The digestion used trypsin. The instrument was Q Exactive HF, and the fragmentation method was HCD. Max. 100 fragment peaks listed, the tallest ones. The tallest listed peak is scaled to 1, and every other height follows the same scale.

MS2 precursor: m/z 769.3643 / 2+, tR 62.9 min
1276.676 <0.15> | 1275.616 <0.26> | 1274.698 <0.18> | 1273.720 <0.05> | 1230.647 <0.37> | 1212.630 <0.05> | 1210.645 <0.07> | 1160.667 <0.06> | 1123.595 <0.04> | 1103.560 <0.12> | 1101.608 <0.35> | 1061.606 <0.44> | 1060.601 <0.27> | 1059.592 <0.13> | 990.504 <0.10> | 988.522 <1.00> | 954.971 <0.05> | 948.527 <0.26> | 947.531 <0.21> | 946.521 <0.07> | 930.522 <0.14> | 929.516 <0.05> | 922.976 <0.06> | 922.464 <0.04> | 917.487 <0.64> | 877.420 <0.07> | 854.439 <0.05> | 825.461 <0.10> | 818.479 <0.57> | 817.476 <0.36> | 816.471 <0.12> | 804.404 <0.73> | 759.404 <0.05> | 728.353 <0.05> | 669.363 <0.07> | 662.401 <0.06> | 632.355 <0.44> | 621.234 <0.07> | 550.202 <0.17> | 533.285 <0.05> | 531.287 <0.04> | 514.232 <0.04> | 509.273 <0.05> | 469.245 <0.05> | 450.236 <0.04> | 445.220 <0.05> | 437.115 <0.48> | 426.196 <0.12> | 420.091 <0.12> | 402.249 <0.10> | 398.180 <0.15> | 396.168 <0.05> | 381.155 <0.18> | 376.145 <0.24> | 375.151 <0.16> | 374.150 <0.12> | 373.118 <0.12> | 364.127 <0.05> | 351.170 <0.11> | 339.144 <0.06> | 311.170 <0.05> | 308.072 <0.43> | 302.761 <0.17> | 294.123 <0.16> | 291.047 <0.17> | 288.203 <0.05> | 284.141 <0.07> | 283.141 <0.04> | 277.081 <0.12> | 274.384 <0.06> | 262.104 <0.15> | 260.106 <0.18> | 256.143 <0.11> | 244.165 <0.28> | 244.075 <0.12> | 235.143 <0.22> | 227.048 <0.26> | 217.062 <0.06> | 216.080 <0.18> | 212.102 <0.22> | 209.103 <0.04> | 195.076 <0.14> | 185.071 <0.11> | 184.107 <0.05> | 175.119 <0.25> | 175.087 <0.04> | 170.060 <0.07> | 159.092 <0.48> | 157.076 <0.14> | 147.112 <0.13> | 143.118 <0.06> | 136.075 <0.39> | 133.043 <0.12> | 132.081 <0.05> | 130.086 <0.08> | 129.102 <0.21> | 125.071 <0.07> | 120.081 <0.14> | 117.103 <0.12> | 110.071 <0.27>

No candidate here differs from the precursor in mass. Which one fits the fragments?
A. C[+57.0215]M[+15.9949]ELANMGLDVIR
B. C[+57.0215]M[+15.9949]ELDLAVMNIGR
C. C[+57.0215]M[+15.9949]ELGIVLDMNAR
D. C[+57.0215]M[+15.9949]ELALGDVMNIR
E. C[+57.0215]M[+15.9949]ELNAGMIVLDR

D (C[+57.0215]M[+15.9949]ELALGDVMNIR). Count the b and y ions that match: 10 for A, 7 for B, 7 for C, 14 for D and 7 for E.

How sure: high, 99%
Matched peaks: 988.522 [y9]; 804.404 [y7]; 917.487 [y8]; 437.115 [b3]; 632.355 [y5]; 308.072 [b2]; 1230.647 [y11]; 1101.608 [y10]; 175.119 [y1]; 550.202 [b4]; 244.075 [b2-CH4SO]; 133.043 [a1]; 373.118 [b3-CH4SO]; 402.249 [y3]; 621.234 [b5]; 288.203 [y2]; 533.285 [y4]; 1212.630 [y11-H2O]; 450.236 [y8-H2O^2+]